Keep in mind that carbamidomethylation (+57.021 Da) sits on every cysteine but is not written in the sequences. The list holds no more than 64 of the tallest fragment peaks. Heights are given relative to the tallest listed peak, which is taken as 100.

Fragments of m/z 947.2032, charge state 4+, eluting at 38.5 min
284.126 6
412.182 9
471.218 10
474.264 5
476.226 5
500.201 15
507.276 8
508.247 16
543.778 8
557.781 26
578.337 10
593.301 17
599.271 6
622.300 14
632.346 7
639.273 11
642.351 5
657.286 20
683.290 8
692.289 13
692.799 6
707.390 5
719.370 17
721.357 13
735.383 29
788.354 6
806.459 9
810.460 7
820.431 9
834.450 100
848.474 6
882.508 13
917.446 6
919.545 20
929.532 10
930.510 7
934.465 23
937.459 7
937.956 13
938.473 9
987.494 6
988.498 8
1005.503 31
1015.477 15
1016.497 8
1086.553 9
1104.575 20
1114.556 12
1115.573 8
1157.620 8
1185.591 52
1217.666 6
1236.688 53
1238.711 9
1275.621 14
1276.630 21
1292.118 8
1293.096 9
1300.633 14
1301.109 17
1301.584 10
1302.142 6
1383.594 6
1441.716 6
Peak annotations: 632.346 is y6, 719.370 is y7, 820.431 is y8, 934.465 is y9, 1005.503 is y10, 1104.575 is y11, 1217.666 is y12, 1300.633 is y25++, 788.354 is b8, 1015.477 is b10, 508.247 is b10++, 1114.556 is b11, 557.781 is b11++, 1185.591 is b12, 593.301 is b12++, 917.446 is y9-NH3, 987.494 is y10-H2O, 1086.553 is y11-H2O, 543.778 is y11-H2O++, 1292.118 is y25-NH3++, 284.126 is int PGE, 988.498 is y10-H2O isotope
Putative peptide: STRPGSSDINVAPGEQGPDQEETNTLVANTSNSNGLK isolated at M+1
Reliability: fairly confident, 85%
Runners-up: none
PTMs: none; Formula: C153H250N48O64; Monoisotopic mass: 3783.7783 Da; Intensity explained: 36%; Backbone bonds with an ion: 11 of 36; Observed mass: 3784.784 Da (M+1 peak)

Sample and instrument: Species of origin: Homo sapiens. Proteins were proteolysed with trypsin. Fragmentation was carried out by HCD.